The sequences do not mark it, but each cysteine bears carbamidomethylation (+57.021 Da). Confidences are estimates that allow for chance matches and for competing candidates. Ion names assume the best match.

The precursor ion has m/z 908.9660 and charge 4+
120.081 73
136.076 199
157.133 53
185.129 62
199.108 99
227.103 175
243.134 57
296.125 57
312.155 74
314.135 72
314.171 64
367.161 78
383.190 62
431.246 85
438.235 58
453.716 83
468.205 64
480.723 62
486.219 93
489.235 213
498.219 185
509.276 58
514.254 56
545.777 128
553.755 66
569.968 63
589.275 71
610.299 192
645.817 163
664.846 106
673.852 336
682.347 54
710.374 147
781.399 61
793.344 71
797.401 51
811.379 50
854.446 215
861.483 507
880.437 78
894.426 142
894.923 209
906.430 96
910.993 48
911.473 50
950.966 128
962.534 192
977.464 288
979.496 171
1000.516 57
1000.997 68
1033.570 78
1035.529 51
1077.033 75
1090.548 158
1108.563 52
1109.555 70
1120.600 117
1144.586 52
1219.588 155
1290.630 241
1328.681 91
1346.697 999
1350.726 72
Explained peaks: 438.235 = y4 | 509.276 = y5 +A | 861.483 = y9 | 431.246 = y9++ | 962.534 = y10 +T | 1033.570 = y11 +A | 1120.600 = y12 +S | 1346.697 = y14 +PE | 673.852 = y14++ | 1328.681 = y27++ | 793.344 = b6 | 906.430 = b7 +L | 453.716 = b7++ | 977.464 = b8 +A | 489.235 = b8++ | 1090.548 = b9 +I | 545.777 = b9++ | 1219.588 = b10 +E | 610.299 = b10++ | 1290.630 = b11 +A | 645.817 = b11++ | 894.426 = b16++ | 950.966 = b17++ +L | 664.846 = y14-H2O++ | 480.723 = b8-NH3++ | 157.133 = int LA-CO | 185.129 = int LA | 199.108 = int TP | 227.103 = int PE | 243.134 = int IE | 296.125 = int PES-H2O | 312.155 = int PVD | 314.135 = int PES | 314.171 = int AIE | 383.190 = int APVD | 486.219 = int PESAT | 498.219 = int PVDAD | 136.076 = Imm-Y | 894.923 = b16++ isotope
Best candidate: YRCGQQLAIEAPVDADLVSTVPESATPAALAYAGK, probability 90%
Formula: C159H254N42O53S | Theoretical neutral mass: 3631.8192 Da | Matched intensity: 77% | Organism: Homo sapiens | Order not fixed by the main ion series: Y1-Q6, P12-D16, V18-V21, P22-E23, P27-L30, Y32-K35

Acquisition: The sample comes from Homo sapiens. The sample: extract: whole proteome; method: triplex SILAC (light/medium/heavy), basic reversed-phase fractionation, Q Exactive; silac mix: light DMSO, medium lenalidomide 1 uM, heavy lenalidomide 10 uM; fraction: 11. The digestion used trypsin. The technique used to fragment the peptides was HCD.